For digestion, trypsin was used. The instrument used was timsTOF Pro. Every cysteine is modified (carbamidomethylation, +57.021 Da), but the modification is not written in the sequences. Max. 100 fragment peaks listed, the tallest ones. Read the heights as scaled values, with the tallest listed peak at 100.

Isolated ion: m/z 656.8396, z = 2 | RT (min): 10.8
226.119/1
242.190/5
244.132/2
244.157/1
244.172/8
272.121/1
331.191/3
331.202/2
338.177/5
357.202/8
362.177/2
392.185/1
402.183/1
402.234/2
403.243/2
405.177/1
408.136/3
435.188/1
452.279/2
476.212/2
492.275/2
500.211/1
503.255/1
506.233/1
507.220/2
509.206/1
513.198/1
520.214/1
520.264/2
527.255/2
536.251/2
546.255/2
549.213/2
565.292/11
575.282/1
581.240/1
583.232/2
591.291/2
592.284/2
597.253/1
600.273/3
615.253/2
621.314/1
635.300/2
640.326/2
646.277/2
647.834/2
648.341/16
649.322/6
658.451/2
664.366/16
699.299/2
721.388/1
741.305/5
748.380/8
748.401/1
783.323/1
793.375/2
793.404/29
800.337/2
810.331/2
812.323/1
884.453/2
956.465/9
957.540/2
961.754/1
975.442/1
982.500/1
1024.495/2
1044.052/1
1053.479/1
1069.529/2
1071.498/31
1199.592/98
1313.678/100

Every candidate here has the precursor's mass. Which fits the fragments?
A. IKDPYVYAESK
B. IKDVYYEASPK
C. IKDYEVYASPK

C - IKDYEVYASPK. Ion matches (b and y): 5 for A, 9 for B and 14 for C.

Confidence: high, 99%
Ion assignments: y3 331.20; y4 402.23; y5 565.29; y6 664.37; y7 793.40; y8 956.47; y9 1071.50; y9++ 536.25; y10 1199.59; b2 242.19; b5 649.32; b6 748.38; b8 982.50; b9 1069.53; y9-H2O 1053.48; y9-H2O++ 527.26; y10-H2O++ 591.29; b4-NH3 503.26; b10-NH3++ 575.28; parent-H2O++ 647.83; parent-NH3++ 648.34